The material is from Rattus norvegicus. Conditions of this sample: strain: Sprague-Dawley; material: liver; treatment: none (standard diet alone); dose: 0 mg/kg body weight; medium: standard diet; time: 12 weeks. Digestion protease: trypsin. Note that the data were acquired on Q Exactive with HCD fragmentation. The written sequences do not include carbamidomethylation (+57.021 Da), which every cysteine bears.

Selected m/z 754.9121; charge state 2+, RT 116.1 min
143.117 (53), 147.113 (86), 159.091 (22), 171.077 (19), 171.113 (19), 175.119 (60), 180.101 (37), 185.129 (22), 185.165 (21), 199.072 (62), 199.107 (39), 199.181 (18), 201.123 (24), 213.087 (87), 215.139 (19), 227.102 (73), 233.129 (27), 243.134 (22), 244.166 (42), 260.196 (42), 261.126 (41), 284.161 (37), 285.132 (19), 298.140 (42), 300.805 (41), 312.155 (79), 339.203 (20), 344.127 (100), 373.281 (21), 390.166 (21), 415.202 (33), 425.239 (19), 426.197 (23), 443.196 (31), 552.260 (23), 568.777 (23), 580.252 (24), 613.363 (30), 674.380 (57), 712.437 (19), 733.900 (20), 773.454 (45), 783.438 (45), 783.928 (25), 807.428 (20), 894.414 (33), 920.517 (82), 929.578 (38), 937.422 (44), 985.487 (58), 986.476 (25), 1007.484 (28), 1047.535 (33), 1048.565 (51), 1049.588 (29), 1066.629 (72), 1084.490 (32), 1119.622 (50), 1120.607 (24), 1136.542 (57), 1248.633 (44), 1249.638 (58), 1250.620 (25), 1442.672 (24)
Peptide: PDMVHNTVLELIK
Est. probability: 0.99
Modifications: none
Monoisotopic mass: 1507.8069 Da
Error: +1.9 ppm
Bond coverage: 9 of 12
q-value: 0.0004
Protein: 2,4-dienoyl-CoA reductase [(3E)-enoyl-CoA-producing], mitochondrial (Decr1, Q64591)
Protein positions: 121-133
Observed mass: 1507.810 Da
Specificity: one end was not made by the enzyme
What each peak is: y1 (147.113), y2 (260.196), y3 (373.281), y8 (929.578), y9 (1066.629), b2 (213.087), b3 (344.127), b4 (443.196), b5 (580.252), b8 (894.414), b9 (1007.484), b10 (1136.542), b10 2+ (568.777), b11 (1249.638), y9-NH3 (1049.588), a4 (415.202), a5 (552.260)